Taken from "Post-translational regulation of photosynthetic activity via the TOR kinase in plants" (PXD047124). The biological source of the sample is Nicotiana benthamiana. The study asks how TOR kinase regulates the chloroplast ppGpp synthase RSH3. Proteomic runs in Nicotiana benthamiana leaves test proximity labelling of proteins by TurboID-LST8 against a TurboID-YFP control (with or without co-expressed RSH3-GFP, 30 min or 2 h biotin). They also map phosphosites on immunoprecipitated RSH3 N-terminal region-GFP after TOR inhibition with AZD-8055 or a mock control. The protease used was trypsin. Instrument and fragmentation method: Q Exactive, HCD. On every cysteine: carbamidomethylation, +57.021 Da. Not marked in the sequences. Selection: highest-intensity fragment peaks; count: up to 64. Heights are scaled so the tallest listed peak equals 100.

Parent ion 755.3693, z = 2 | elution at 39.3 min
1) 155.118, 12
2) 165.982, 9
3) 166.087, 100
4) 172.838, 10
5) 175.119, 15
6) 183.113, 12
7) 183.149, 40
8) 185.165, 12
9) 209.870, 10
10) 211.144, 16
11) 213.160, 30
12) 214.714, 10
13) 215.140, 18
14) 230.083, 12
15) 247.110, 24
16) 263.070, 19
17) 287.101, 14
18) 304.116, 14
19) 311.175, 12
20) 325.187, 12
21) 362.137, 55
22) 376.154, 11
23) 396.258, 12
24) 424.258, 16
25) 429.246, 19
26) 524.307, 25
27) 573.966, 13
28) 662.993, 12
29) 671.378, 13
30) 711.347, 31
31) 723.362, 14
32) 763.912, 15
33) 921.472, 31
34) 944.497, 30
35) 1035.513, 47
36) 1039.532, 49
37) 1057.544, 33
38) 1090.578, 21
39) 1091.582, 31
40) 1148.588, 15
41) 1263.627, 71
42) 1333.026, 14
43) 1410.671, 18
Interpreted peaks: 524.307 y4, 671.378 y5, 921.472 y7, 1035.513 y8, 1148.588 y9, 1263.627 y10, 1410.671 y11, 247.110 b2, 362.137 b3, 183.113 b2-CH4SO, 376.154 internal M(ox)DL
Peptide matches:
#1 VM(ox)DLNSYFTYLK, probability 0.99
PTMs: oxidation on M2
Formula: C70H104N14O21S
Matched intensity: 32%
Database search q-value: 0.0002
Observed mass: 1508.724 Da